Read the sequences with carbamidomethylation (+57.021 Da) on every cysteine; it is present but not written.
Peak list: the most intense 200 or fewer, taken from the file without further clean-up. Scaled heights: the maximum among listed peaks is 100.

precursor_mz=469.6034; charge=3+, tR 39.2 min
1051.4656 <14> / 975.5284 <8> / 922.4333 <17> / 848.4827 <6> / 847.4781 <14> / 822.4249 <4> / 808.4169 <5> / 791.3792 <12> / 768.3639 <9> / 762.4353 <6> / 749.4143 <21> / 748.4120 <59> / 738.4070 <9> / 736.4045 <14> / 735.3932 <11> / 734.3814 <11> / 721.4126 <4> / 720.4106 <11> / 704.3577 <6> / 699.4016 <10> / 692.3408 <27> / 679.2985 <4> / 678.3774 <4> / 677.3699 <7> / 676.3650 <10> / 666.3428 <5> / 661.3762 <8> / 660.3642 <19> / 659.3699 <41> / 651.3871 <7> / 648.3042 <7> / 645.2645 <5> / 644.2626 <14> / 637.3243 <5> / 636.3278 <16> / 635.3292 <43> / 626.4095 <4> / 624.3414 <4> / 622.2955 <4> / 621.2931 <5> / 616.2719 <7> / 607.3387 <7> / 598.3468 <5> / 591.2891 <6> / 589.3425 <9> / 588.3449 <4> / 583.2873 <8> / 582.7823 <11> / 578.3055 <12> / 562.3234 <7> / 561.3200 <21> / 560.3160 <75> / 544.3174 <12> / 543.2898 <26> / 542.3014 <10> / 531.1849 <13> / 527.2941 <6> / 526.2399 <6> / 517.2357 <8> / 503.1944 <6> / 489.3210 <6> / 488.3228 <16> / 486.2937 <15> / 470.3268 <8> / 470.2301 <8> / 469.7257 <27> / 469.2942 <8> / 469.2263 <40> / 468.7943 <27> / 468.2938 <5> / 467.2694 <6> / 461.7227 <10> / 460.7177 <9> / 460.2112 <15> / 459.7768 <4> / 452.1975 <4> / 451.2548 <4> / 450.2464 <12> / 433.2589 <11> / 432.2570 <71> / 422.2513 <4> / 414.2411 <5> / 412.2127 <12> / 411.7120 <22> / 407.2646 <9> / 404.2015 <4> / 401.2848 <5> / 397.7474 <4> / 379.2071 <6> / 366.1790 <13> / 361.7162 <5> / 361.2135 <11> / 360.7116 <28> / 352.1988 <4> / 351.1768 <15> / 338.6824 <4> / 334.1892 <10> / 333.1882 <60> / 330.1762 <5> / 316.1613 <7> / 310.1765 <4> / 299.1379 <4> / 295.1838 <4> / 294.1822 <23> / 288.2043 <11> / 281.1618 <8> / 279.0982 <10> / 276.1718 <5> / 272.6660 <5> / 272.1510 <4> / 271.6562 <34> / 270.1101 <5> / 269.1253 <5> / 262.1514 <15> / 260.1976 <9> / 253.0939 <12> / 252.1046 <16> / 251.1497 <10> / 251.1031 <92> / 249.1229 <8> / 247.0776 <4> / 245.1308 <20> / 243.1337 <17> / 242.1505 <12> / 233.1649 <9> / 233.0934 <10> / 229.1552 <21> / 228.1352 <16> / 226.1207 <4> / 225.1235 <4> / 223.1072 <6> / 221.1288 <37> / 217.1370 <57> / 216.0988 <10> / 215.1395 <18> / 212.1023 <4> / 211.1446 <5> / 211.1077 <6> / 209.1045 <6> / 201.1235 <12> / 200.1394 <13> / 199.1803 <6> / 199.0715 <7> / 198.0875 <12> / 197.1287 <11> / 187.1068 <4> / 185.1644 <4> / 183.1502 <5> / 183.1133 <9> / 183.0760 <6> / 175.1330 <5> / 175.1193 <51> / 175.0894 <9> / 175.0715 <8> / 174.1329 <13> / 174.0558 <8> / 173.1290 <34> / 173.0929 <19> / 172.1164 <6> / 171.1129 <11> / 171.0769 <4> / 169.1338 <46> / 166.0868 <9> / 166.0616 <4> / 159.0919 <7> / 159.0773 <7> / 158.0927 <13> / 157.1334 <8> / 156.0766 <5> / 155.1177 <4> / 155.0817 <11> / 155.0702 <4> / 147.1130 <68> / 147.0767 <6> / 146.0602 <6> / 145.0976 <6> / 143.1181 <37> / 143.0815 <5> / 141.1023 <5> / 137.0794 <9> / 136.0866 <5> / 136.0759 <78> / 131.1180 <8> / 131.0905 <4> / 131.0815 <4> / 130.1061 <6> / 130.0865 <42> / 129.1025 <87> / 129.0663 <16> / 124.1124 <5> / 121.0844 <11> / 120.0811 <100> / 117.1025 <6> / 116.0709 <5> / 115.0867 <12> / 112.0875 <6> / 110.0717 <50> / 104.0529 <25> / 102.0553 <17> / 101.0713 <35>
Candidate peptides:
- AAAHVQGLVQVASR (confidence 0.99)
PTMs: none; Formula: C60H103N21O18; Precursor mass error: +6.7 ppm; Matched intensity: 27%; Bond coverage: 11 of 13; Observed mass: 1405.788 Da
Peak annotations:
ion	m/z
imm Q	101.0713
imm H	110.0717
imm R-NH3	112.0875
a2	115.0867
b2	143.0815
y1-NH3	158.0927
y1	175.1193
y2	262.1514
y5-H2O 2+	271.6562
y5-NH3 2+	272.1510
y3-NH3	316.1613
y3	333.1882
y3 M+1	334.1892
b4	351.1768
internal AAHV	379.2071
a5	422.2513
y4	432.2570
y4 M+1	433.2589
b5	450.2464
y5-H2O	542.3014
y5-NH3	543.2898
y5	560.3160
y5 M+1	561.3200
y5 M+2	562.3234
b6	578.3055
y12-NH3 2+	624.3414
b7	635.3292
b7 M+1	636.3278
y13-H2O 2+	659.3699
b8	748.4120
b8 M+1	749.4143
b9	847.4781
b9 M+1	848.4827

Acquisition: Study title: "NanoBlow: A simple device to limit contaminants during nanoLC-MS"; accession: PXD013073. Species: Mus musculus. Sample details: material: brain tryptic digest; dose: 100 ng peptide injected. Protease used: trypsin. Acquisition details: instrument Q Exactive, fragmentation HCD.